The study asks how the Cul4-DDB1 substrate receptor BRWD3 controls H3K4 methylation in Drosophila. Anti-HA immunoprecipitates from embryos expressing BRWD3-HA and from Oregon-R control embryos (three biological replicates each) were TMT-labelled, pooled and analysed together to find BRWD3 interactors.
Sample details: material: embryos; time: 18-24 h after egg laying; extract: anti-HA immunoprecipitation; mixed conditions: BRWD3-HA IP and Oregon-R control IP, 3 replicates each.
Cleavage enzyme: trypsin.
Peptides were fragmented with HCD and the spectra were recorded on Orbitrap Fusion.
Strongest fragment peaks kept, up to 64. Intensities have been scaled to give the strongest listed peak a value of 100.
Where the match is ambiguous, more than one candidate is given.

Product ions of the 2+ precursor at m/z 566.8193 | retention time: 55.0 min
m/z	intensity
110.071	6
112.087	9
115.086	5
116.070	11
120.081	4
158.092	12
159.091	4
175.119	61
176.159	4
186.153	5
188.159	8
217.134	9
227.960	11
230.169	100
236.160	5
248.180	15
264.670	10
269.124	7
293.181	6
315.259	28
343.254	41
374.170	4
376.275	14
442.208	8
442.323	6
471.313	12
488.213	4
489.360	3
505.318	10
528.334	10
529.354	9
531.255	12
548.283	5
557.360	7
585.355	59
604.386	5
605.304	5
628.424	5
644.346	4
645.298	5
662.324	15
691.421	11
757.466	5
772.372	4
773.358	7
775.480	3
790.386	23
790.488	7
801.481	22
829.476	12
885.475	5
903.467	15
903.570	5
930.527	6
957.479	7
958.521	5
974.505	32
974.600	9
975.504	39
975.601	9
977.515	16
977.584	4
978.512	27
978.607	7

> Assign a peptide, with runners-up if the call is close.
(tmt)-LQGGPFER
P(correct): 99%

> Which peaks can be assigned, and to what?
112.087  immonium R-NH3
120.081  immonium F
158.092  y1-NH3
175.119  y1
230.169  cleaved tag
315.259  a1
343.254  b1
374.170  PFE internal
471.313  b2
528.334  b3
531.255  y4-NH3
548.283  y4
557.360  a4
585.355  b4
605.304  y5
645.298  y6-NH3
662.324  y6
772.372  y7-H2O
773.358  y7-NH3
790.386  y7
801.481  a6
829.476  b6
930.527  a7
958.521  b7

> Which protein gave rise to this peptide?
Hsc70Cb, isoform G (Hsp110, M9MSL3), residues 628 to 635.